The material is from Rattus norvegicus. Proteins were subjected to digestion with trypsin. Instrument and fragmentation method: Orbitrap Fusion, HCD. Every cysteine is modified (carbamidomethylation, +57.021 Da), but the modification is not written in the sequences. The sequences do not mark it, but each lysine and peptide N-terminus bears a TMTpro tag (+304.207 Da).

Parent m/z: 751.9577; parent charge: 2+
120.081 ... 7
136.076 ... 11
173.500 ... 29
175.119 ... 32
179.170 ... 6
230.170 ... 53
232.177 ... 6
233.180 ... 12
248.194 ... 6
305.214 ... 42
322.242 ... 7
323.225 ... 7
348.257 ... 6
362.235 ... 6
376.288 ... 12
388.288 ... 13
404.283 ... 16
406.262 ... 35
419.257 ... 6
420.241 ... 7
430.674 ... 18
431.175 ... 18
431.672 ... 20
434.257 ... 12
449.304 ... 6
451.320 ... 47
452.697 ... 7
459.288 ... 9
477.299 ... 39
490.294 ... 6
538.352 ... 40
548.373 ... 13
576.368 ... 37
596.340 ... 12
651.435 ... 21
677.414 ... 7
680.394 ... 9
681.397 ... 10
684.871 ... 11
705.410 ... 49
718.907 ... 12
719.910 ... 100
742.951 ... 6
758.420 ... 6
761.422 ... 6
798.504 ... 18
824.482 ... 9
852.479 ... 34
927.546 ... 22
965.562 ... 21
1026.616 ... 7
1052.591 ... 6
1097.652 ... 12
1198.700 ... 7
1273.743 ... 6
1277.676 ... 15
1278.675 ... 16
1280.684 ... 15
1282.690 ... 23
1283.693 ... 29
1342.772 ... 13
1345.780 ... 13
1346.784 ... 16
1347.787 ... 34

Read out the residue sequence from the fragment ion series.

The neutral mass is 1501.901 Da for the 2+ precursor at m/z 751.9577.

Start at 19.018 (water plus a proton) and follow the y series from the C-terminus:
y1 451.320: +432.302 = K(+304.21)
y2 538.352: +87.032 = S
y3 651.435: +113.083 = L/I
y4 798.504: +147.069 = F
y5 927.546: +129.042 = E
y6 1026.616: +99.070 = V
y7 1097.652: +71.036 = A
Whole peptide (MH+) minus the last y ion: 405.26 = T with the terminal +304.21

From the N-terminus, the b series, with one proton (1.007) as its origin:
b1 406.262: +405.255 = T with the terminal +304.21
b2 477.299: +71.037 = A
b3 576.368: +99.069 = V
b4 705.410: +129.042 = E
b5 852.479: +147.069 = F
b6 965.562: +113.083 = L/I
b7 1052.591: +87.029 = S
From the final b ion to the whole peptide (MH+ minus water): 432.31 = K(+304.21)

Peptide: TAVEFLSK | calculated mass: 1501.900 Da. The ladders do not distinguish L from I.

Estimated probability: 99%
Identified fragments: 120.081 is Imm-F, 305.214 is whole tag, 406.262 is b1, 449.304 is a2, 451.320 is y1, 459.288 is b2-H2O, 477.299 is b2, 538.352 is y2, 548.373 is a3, 576.368 is b3, 651.435 is y3, 677.414 is a4, 705.410 is b4, 742.951 is precursor-H2O²⁺, 798.504 is y4, 824.482 is a5, 852.479 is b5, 927.546 is y5, 965.562 is b6, 1026.616 is y6, 1052.591 is b7, 1097.652 is y7